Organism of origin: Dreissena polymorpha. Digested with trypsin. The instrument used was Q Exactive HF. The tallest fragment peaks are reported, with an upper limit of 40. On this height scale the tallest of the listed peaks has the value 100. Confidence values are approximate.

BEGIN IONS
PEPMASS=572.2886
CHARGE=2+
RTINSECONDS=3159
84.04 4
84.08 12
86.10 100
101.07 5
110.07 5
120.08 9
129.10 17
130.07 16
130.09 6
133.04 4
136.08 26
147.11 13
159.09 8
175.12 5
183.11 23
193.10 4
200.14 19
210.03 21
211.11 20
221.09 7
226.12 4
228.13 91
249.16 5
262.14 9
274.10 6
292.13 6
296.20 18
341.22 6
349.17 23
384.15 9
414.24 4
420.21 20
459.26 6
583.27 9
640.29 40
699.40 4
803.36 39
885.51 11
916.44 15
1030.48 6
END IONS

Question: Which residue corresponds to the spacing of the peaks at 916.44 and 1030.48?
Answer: The gap comes to 114.04. The residue that fits is asparagine (N), residue mass 114.04.

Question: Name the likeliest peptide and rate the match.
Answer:
  LNIYGYASDK - firm, 99%

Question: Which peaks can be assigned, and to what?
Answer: 84.08 -> imm. K-NH3; 86.10 -> imm. L/I; 129.10 -> y1-H2O; 130.09 -> y1-NH3; 136.08 -> imm. Y; 147.11 -> y1; 193.10 -> int YG-CO; 200.14 -> a2; 211.11 -> b2-NH3; 221.09 -> int YG; 228.13 -> b2; 262.14 -> y2; 274.10 -> int ASD; 292.13 -> int GYA; 341.22 -> b3; 349.17 -> y3; 384.15 -> int YGY; 420.21 -> y4; 583.27 -> y5; 640.29 -> y6; 803.36 -> y7; 916.44 -> y8; 1030.48 -> y9

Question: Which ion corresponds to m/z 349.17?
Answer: Ion: y3. m/z: 349.17. Corresponds to the last 3 residues (SDK), charge 1+.

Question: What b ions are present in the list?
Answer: b2 and b3.

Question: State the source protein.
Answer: Fibrinogen C-terminal domain-containing protein (DPMN_067195, A0A9D4BSM4), residues 26 to 35.